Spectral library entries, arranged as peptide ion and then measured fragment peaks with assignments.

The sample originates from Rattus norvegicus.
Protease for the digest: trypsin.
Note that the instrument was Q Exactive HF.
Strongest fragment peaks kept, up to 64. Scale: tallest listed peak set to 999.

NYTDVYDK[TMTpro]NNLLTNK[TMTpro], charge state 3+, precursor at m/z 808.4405
136.0758 336 <imm(Y)>
146.0601 60
217.0820 56 <int TD>
229.0933 44 <int NN>
230.1703 101
233.0922 93
250.1188 641 <a2>
261.0871 64 <b2-NH3>
278.1139 359 <b2>
305.2146 178 <cleaved tag>
316.1505 63 <int TDV>
361.1508 51 <b3-H2O>
362.1349 71 <b3-NH3>
379.1615 91 <b3>
380.1455 62 <int YTD>
388.2882 237
451.3202 292 <y1>
459.1514 51
476.1780 82 <b4-H2O>
477.1609 61 <b4-NH3>
494.1887 202 <b4>
548.3357 116 <y2-NH3>
565.2623 53 <a5>
565.3633 421 <y2>
576.2299 45 <b5-NH3>
593.2570 76 <b5>
649.3837 54 <y3-NH3>
661.3962 45 <int K[TMTpro]NN>
662.3787 60 <int DK[TMTpro]N>
665.4086 64
666.4111 999 <y3>
711.4000 121 <int YDK[TMTpro]>
761.4849 61 <y4-H2O>
774.4790 44 <int K[TMTpro]NNL>
776.4221 94 <int DK[TMTpro]NN>
778.4929 46
779.4950 740 <y4>
825.4407 104 <int YDK[TMTpro]N>
825.9874 45 <y9-NH3²⁺>
889.5063 89
892.5790 169 <y5>
925.4957 49
939.4841 159
1006.6229 83 <y6>
1026.5443 46
1052.5713 164
1120.6649 87 <y7>
1153.5792 65
1165.6539 45
1254.6295 82
1266.6678 51
1303.6514 43 <b8>
1367.7155 49
1552.9666 148 <y8>
1667.9940 176 <y9>
1674.9363 86
1814.0344 72 <y10-NH3>
1831.0573 277 <y10>
1929.1241 67
2027.1265 44 <y12-H2O>
2045.1550 78 <y12>
2128.1812 59 <y13-H2O>
2145.2004 111
2421.3711 53
Conf.: 0.99

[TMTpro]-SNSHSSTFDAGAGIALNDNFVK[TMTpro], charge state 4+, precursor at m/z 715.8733
110.0713 91 <imm(H)>
120.0809 222 <imm(F)>
157.1337 31
175.1191 56
230.0773 56 <int ND>
230.1704 83
233.1804 31
305.2148 81 <cleaved tag>
323.2254 154
388.2892 51
451.3204 613 <y1>
460.1874 34
550.3892 409 <y2>
628.3394 32
697.4594 83 <y3>
703.2053 28
703.4056 35
724.8372 33 <b12-H2O²⁺>
753.3517 41 <b13-H2O²⁺>
811.5005 29 <y4>
1061.9141 28
1152.5597 35 <b8>
1152.6342 29
1210.6199 36
1267.5889 136 <b9>
1270.7285 65
1274.7321 58
1330.8483 48
1338.6279 97 <b10>
1366.7405 97
1377.6367 31 <b11-H2O>
1395.6475 145 <b11>
1430.7535 56
1430.8586 236
1438.6895 57 <a12>
1466.6854 190 <b12>
1495.7097 56 <a13>
1506.6836 53 <b13-NH3>
1523.7067 999 <b13>
1581.8195 55
1608.7950 192 <a14>
1617.9769 34
1618.7681 41 <b14-H2O>
1626.8606 58
1636.7909 347 <b14>
1661.9799 28
1689.8135 62 <b15-H2O>
1694.9047 56
1707.8265 390 <b15>
1719.0276 61
1818.0962 46
1820.9091 46 <b16>
1925.1989 34
1931.1840 29
1984.1906 43
1989.2054 98
2049.9771 45 <b18>
2081.3191 55
3200.7554 140
3264.7590 40
3337.8511 29
3350.8574 45
3355.8745 185
3419.8752 103
Conf.: 0.99

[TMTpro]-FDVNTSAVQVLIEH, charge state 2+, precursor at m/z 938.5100
110.0713 395 <imm(H)>
120.0808 82 <imm(F)>
156.0769 866 <y1>
175.1192 29
199.1805 29
200.1394 39 <int VQ-CO>
221.1035 41
228.1345 179 <int VQ>
230.1705 76
233.1805 30
249.0985 175
267.1091 359 <y2-H2O>
285.1196 289 <y2>
299.1719 34 <int AVQ>
305.2147 69 <cleaved tag>
327.2027 43 <int VQV>
341.2186 50 <int QVL>
388.2881 31
390.7151 42
398.2038 179 <y3>
424.2882 29 <a1>
432.2329 53
451.3204 58
452.2831 100 <b1>
453.7382 35
457.7388 30
484.7546 61
502.2627 67
560.8018 30
567.3102 300 <b2>
610.3561 65 <y5>
666.3788 233 <b3>
677.4000 28
721.3885 44 <y6-NH3>
738.4157 39 <y6>
740.3686 27
780.4223 303 <b4>
807.3668 34
837.4898 29 <y7>
853.4745 31 <a5>
863.4593 34 <b5-H2O>
881.4697 406 <b5>
932.4802 486
950.4907 444 <b6-H2O>
968.5013 255 <b6>
1004.5013 63
1011.5443 58 <a7>
1021.5251 999 <b7-H2O>
1039.5391 921 <b7>
1110.6147 31 <a8>
1138.6075 976 <b8>
1155.6354 56
1238.6702 56 <a9>
1266.6664 522 <b9>
1321.7391 27
1337.7382 27 <a10>
1348.7112 32 <b10-NH3>
1365.7352 482 <b10>
1478.8188 200 <b11>
1591.9019 49 <b12>
1714.8796 84
1718.8939 57
1720.9233 52
1876.0142 253 <precursor>
Conf.: 0.99

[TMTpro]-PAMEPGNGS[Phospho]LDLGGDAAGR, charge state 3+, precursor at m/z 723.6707
110.0711 192
115.0866 79
120.0808 103
136.0756 71
141.1021 44
155.0815 89 <int PG>
158.0922 45 <y1-NH3>
159.0916 44
167.1176 44
172.1080 63
175.1189 135 <y1>
181.0970 64
199.1076 48 <int EP-CO>
212.1395 52
227.1022 64 <int EP>
230.1702 184
233.1803 89
269.1245 131 <int PGN>
298.1393 43
305.2147 221 <cleaved tag>
309.1560 49
323.2249 53
326.1459 57 <int PGNG>
348.2564 198
350.2042 45
355.1609 58
374.2141 254 <y4>
378.1404 71
388.2876 110
392.2474 54
395.1672 50
445.3105 43 <a2>
451.3195 291
452.1770 42
473.3046 580 <b2>
502.3312 58
546.2637 77 <y6>
548.3729 83
576.3492 109 <a3>
588.4012 47
591.2642 42
602.3458 61
603.2842 633 <y7>
604.3442 472 <b3>
606.2514 126
623.2782 78
671.4049 337
703.2816 44
705.3932 222 <a4>
716.3682 406 <y8>
733.3322 61
733.3867 999 <b4>
733.4397 54
761.4818 86
831.3941 461 <y9>
887.4622 71 <b6>
944.4806 93 <y10>
1001.5038 67 <b7>
1070.5229 167 <y12-H3PO4>
1224.5609 65
1241.5856 47 <y14-H3PO4>
1338.6396 286 <y15-H3PO4>
1348.8820 213
1446.8583 137
Conf.: 0.99